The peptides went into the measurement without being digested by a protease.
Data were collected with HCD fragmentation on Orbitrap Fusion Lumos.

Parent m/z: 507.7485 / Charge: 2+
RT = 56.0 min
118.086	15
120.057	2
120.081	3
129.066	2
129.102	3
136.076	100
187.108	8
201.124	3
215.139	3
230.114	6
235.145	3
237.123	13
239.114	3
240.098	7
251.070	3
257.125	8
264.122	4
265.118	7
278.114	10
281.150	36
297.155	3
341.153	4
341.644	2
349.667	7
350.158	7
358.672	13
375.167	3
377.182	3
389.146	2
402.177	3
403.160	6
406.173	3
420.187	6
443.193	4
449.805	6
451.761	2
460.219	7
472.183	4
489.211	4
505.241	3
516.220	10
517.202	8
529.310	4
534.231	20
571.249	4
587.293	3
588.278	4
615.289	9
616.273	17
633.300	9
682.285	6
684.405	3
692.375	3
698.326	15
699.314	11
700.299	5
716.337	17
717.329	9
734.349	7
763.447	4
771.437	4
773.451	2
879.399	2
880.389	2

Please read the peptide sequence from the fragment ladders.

Given a precursor m/z of 507.7485 and a charge of 2+, the neutral mass equals 1013.482 Da.

b series (read from the N-terminus; start 1.007, a proton):
b2 257.125: +256.118 = tentatively Q + Q
b3 420.187: +163.062 = Y
b4 534.231: +114.044 = N
b5 633.300: +99.069 = V
b6 734.349: +101.049 = T
From the final b ion to the full peptide (MH+, water subtracted): 262.13 = tentatively V + Y, order unknown

What the steps support is [gap 256.118]YNVT[gap 262.13]; they leave the rest open.

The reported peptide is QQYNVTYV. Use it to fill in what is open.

QQ weighs 256.117, for the gap of 256.118.
YV weighs 262.132, for the gap of 262.13.
Calculated mass 1013.482 Da; observed 1013.482 Da.

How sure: 99%
Annotation:
ion	m/z
y1	118.086
y2	281.150
b2	257.125
b3	420.187
b4	534.231
b5	633.300
b6	734.349
b2-H2O	239.114
b2-NH3	240.098
b3-H2O	402.177
b3-NH3	403.160
b4-H2O	516.220
b4-NH3	517.202
b5-H2O	615.289
b5-NH3	616.273
b6-H2O	716.337
b7-H2O	879.399
b7-NH3	880.389
internal VT	201.124
internal TY-CO	237.123
internal TY	265.118
internal YN	278.114
internal YNV	377.182
internal QYN	406.173
internal QYNV	505.241
imm. Y	136.076